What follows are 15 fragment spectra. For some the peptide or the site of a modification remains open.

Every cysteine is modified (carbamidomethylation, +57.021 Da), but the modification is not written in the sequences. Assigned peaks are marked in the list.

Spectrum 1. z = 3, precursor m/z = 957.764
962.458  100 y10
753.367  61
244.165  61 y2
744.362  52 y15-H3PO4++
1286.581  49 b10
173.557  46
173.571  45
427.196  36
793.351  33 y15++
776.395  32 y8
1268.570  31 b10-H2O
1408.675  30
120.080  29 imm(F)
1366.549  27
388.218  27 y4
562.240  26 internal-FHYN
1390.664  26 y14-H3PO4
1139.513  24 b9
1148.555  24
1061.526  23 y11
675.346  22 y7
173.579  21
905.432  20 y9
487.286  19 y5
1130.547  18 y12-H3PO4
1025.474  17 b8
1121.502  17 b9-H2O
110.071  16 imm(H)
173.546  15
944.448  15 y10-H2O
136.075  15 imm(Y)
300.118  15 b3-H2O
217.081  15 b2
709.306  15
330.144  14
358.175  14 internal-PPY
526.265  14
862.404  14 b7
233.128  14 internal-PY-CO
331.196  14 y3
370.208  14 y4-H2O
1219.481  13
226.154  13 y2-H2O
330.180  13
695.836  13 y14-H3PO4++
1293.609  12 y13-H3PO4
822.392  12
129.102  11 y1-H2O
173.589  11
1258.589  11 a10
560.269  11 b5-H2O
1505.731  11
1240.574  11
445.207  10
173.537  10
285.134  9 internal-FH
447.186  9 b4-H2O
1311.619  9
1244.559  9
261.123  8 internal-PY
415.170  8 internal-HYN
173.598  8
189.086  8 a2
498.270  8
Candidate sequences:
1. TDTFLFHYNFPPYS[Phospho]VGETGMVGSPK (fairly high, 85%)
2. TDT[Phospho]FLFHYNFPPYSVGETGMVGSPK (very low, 10%)

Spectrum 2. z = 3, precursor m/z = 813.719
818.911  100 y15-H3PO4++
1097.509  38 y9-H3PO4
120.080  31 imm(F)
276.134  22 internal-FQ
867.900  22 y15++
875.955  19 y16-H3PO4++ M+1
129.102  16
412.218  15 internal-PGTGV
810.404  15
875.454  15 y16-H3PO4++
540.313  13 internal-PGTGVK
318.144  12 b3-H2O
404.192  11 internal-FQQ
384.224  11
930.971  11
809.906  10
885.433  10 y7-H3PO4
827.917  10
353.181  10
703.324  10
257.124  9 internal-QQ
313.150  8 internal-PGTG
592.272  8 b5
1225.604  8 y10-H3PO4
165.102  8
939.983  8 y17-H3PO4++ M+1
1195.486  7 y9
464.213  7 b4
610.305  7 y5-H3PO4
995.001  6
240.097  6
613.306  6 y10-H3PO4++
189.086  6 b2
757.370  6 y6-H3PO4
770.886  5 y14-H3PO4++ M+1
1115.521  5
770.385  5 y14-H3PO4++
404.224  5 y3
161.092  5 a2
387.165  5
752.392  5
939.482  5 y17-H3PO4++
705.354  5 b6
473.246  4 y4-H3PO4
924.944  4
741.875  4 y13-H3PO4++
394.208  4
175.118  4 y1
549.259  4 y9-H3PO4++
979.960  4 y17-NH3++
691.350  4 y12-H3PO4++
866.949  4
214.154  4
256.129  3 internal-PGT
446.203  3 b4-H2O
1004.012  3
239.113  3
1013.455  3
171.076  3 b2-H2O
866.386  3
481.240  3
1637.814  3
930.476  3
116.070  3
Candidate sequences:
1. STFQQLPGTGVKPDQFHS[Phospho]QTR (fairly high, 95%)

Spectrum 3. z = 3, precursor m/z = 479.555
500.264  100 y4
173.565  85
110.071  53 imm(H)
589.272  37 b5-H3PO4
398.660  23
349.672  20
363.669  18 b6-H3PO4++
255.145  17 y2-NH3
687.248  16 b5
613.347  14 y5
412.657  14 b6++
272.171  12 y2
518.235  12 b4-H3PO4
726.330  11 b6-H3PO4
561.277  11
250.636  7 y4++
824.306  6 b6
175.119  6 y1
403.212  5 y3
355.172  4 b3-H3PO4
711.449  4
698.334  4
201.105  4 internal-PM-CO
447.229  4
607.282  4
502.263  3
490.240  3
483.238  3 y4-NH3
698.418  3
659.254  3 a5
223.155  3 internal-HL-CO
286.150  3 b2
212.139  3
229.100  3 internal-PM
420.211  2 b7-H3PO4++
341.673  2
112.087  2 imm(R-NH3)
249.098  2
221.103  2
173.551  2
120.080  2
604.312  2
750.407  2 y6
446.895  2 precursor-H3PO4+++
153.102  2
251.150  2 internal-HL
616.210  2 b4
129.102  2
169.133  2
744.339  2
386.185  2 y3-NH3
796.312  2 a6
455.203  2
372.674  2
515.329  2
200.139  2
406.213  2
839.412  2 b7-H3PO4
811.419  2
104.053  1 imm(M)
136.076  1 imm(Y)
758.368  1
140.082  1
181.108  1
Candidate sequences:
1. RES[Phospho]YAHLPMPR (high, 99%)

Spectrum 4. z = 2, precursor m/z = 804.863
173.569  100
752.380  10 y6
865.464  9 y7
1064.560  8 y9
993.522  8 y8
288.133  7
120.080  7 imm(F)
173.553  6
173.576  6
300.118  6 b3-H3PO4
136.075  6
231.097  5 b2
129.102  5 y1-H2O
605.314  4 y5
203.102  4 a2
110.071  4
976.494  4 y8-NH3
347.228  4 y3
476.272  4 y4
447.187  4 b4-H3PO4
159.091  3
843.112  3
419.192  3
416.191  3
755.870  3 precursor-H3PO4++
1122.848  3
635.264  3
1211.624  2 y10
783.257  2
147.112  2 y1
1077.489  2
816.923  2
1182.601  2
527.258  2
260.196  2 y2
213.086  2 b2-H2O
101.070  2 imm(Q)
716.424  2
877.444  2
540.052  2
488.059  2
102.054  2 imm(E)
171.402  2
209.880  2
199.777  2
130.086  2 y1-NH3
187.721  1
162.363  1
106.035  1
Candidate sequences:
1. TES[Phospho]FAQLFEESLK (high, 98%)

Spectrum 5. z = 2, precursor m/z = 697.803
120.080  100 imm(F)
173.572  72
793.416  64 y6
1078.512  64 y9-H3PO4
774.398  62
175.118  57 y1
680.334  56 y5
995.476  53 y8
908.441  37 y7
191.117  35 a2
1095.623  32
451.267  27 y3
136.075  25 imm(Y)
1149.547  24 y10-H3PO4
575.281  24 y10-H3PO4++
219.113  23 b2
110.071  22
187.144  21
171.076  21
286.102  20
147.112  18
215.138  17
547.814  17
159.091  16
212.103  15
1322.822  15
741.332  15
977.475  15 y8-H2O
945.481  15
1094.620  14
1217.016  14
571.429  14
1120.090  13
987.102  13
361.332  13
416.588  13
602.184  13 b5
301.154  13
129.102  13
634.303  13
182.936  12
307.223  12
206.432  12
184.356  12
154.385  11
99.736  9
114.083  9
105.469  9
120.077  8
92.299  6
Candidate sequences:
1. FAT[Phospho]SDLNDLYR (medium, 70%)
2. FATS[Phospho]DLNDLYR (very low, 30%)

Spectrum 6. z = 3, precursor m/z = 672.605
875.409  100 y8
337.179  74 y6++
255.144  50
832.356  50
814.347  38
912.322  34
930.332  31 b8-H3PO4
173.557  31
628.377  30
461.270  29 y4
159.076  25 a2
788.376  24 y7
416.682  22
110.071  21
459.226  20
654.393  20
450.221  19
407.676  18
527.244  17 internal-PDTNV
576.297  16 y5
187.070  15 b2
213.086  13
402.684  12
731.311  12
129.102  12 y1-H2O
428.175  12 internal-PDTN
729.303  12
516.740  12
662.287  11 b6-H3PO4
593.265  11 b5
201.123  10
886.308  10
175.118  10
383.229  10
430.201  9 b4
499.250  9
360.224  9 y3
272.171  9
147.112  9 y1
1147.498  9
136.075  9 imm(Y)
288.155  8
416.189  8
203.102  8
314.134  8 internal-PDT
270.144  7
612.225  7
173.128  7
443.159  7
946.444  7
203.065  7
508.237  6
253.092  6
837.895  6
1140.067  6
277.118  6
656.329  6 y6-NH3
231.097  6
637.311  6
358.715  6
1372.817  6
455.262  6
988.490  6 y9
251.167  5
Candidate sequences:
1. DASRYS[Phospho]S[Phospho]TISDPDTNVK (medium, 80%)
2. DASRYS[Phospho]ST[Phospho]ISDPDTNVK (very low, 10%)
3. DASRYSS[Phospho]T[Phospho]ISDPDTNVK (very low, 5%)

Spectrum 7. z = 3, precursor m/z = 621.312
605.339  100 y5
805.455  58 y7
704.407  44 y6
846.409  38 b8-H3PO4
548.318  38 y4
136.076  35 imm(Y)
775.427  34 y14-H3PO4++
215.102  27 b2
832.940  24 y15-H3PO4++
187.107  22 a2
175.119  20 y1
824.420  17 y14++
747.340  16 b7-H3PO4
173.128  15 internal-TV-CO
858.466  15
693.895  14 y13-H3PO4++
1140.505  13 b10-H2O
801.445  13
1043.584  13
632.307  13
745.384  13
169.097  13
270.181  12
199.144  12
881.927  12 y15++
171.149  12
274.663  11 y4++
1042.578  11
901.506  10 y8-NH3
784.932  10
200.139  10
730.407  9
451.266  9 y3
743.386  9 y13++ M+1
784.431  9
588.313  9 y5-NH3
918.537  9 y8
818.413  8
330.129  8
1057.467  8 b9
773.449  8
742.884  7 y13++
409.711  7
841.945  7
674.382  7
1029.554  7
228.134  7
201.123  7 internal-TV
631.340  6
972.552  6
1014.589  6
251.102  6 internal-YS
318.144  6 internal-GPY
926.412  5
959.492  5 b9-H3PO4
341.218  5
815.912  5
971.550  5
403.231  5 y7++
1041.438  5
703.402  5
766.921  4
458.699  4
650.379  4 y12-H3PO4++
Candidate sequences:
1. VDYSGRS[Phospho]VITVGPYLR (fairly high, 90%)
2. VDYS[Phospho]GRSVITVGPYLR (very low, 5%)

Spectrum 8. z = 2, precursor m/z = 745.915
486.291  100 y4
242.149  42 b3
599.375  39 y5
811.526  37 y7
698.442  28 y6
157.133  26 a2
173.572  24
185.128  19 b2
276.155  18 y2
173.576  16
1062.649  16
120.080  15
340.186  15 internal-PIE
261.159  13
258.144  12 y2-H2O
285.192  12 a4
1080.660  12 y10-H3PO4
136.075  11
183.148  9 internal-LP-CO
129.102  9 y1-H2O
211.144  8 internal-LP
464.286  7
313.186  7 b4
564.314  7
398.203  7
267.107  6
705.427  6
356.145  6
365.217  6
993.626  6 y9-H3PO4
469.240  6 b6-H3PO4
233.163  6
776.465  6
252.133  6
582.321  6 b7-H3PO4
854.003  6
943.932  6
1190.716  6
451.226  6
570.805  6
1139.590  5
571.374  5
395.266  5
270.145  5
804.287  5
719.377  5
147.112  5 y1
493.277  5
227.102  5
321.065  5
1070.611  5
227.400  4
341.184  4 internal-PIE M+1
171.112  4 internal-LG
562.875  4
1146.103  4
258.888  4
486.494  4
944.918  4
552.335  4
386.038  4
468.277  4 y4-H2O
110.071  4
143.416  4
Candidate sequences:
1. ALGASS[Phospho]ILVLPIEK (medium, 70%)
2. ALGAS[Phospho]SILVLPIEK (very low, 25%)

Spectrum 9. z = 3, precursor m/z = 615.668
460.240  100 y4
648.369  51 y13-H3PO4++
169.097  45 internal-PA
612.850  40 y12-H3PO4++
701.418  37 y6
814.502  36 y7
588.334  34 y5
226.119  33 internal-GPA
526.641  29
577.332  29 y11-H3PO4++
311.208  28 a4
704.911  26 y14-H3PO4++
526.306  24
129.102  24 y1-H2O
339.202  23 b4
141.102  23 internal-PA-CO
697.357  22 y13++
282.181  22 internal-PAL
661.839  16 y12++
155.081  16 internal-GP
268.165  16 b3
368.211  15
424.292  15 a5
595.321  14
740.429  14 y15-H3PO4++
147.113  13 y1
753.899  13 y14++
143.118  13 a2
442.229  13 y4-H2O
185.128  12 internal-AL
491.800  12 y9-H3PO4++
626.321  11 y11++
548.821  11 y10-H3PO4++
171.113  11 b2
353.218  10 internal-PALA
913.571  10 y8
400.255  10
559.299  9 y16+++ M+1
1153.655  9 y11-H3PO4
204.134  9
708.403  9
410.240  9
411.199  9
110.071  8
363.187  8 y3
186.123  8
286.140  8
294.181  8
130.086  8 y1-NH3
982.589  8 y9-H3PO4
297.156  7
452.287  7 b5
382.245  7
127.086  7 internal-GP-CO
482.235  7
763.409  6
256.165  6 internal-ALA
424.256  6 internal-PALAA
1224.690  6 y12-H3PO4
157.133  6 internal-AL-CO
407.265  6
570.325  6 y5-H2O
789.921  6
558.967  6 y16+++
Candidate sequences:
1. LGPALAAGNS[Phospho]VILKPSEK (high, 99%)

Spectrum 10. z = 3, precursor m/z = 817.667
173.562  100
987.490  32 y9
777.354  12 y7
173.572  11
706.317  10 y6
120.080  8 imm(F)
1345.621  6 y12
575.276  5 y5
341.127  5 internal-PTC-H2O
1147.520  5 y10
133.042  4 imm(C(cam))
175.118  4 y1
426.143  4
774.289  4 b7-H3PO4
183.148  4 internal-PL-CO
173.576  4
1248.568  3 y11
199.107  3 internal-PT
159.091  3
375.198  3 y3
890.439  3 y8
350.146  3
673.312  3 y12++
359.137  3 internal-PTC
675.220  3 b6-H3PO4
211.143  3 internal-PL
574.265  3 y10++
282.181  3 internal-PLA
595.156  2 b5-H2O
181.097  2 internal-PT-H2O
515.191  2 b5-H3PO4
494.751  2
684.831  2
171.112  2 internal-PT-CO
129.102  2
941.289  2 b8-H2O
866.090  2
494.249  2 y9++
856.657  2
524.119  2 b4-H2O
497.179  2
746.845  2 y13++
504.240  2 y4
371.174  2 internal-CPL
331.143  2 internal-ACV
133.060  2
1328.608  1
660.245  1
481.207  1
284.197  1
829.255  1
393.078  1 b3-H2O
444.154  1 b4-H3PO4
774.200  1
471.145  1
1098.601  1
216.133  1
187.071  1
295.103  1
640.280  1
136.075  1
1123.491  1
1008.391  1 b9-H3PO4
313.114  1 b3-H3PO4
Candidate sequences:
1. ENS[Phospho]MACVSFPTCPLAMAEAER (high, 99%)

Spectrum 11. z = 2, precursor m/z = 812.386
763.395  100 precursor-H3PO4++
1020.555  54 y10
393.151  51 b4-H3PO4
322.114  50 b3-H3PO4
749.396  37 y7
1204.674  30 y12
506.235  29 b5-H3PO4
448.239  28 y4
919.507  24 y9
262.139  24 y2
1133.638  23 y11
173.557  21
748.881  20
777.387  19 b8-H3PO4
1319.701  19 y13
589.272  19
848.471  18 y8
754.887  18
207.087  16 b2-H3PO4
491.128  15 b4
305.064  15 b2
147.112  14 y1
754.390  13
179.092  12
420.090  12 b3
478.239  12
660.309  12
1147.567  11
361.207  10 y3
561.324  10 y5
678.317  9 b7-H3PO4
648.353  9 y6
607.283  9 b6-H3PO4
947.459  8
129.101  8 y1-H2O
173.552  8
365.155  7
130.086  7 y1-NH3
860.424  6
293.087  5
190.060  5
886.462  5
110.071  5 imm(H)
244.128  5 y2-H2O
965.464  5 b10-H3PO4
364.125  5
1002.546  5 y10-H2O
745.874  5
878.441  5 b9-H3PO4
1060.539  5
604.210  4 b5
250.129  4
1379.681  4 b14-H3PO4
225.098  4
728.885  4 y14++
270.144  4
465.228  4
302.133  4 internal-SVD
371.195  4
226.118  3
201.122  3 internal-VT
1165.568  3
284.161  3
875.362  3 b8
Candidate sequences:
1. S[Phospho]HDALTAVTSLSVDK (high, 99%)

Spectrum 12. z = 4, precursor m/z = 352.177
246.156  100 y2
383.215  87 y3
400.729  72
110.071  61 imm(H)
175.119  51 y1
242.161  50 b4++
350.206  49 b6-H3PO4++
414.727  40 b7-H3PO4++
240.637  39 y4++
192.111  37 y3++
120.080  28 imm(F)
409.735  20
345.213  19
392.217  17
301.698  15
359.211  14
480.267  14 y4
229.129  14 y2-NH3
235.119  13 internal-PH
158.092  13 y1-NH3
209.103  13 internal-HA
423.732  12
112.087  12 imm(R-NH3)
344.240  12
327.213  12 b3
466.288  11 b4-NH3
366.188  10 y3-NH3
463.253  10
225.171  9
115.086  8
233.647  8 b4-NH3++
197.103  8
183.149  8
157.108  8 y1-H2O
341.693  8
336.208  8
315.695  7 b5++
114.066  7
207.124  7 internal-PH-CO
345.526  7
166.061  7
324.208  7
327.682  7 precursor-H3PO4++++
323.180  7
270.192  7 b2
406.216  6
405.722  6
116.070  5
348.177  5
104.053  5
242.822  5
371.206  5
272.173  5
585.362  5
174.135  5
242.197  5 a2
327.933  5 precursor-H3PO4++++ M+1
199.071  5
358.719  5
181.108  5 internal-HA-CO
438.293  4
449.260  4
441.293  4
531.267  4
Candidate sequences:
1. RIGRFS[Phospho]EPHAR (high, 99%)

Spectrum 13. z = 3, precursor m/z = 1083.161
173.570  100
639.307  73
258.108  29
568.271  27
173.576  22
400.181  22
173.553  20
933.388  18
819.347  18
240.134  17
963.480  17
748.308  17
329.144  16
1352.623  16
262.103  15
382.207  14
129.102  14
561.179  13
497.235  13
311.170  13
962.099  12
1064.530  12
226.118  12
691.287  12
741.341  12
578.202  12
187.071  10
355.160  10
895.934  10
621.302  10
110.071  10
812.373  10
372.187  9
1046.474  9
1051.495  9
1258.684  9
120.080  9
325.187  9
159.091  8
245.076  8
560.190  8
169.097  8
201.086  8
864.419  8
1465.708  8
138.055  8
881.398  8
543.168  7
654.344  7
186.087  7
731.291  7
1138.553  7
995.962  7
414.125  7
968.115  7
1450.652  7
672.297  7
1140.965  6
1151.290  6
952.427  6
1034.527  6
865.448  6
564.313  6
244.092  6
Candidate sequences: unassigned

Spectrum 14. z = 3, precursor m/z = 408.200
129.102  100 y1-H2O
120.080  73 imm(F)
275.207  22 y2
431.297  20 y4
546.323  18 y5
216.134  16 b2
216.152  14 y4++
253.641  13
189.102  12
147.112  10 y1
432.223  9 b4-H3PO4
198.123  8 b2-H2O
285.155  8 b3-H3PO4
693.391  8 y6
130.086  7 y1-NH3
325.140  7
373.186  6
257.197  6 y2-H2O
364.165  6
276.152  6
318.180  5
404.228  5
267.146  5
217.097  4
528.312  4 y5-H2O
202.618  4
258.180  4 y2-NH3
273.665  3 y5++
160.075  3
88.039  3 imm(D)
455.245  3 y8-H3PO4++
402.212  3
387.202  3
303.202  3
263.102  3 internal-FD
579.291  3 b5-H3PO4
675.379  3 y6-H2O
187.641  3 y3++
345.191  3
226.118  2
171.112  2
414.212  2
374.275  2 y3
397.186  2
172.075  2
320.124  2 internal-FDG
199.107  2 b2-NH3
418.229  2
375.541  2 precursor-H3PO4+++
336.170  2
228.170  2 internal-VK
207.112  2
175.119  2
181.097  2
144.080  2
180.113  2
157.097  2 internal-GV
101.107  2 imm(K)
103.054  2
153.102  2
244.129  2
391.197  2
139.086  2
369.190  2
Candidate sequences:
1. SKS[Phospho]FFDGVKK (high, 98%)

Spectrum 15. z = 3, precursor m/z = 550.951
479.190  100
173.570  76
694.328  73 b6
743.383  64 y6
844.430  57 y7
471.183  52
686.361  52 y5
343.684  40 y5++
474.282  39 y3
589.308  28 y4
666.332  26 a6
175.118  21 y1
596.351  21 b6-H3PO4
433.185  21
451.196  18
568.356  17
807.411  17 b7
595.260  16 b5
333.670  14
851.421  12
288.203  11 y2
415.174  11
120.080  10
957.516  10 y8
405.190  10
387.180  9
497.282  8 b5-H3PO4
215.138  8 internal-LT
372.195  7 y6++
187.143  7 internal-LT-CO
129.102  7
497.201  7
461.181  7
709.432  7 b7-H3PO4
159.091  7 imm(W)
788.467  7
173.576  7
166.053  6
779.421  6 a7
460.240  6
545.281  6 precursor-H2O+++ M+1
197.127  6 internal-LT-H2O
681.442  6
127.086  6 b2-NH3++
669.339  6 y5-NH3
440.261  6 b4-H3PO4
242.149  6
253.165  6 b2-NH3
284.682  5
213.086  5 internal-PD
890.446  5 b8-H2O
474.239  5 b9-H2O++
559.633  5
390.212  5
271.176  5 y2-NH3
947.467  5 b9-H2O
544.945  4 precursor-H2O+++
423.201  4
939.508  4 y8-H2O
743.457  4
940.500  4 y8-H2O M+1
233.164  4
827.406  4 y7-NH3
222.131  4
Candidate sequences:
1. LRS[Phospho]TGVLTGPDWLR (medium, 80%)
2. LRST[Phospho]GVLTGPDWLR (very low, 20%)

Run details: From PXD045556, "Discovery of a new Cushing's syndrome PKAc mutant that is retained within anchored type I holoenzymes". Species in the dataset: Escherichia coli and Homo sapiens. This study characterises a Cushing's syndrome driver mutation in the PKA catalytic subunit (PKAc W196G). These runs measure autophosphorylation of wild-type and W196G PKAc proteins purified from E. coli, comparing tryptic digests of the two forms by quantitative mass spectrometry.